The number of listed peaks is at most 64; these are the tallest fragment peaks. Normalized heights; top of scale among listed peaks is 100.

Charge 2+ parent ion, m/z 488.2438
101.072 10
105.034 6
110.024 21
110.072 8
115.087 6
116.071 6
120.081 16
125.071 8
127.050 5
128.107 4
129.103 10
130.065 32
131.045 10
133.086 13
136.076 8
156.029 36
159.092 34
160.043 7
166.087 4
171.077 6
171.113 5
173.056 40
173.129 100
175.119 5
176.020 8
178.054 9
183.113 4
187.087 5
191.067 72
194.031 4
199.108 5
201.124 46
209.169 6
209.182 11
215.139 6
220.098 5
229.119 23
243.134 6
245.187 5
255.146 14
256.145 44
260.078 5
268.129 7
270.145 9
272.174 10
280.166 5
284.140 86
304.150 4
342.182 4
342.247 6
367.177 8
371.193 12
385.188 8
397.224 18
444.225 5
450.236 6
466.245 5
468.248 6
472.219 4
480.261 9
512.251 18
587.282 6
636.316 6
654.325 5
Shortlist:
- TVSTPWLDG, probability 0.99
Monoisotopic mass: 974.4709 Da
Mass error: +2.2 ppm
Residues the ladder does not order: T1-V2, S3-T4, P5-W6, D8-G9
Matched peaks:
- 159.092: W immonium
- 173.056: y2-H2O+
- 173.129: a2+
- 183.113: b2-H2O+
- 191.067: y2+
- 201.124: b2+
- 270.145: b3-H2O+
- 304.150: y3+
- 367.177: internal TPW-H2O
- 371.193: b4-H2O+
- 385.188: internal TPW
- 397.224: internal PWL
- 468.248: b5-H2O+
- 472.219: y4-H2O+
- 512.251: internal PWLD
- 587.282: y5+
- 654.325: b6-H2O+

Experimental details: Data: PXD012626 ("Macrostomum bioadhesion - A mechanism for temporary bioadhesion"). Organism(s): Macrostomum lignano. Protease used: Lys-N. Note that the data were acquired on Q Exactive with HCD fragmentation.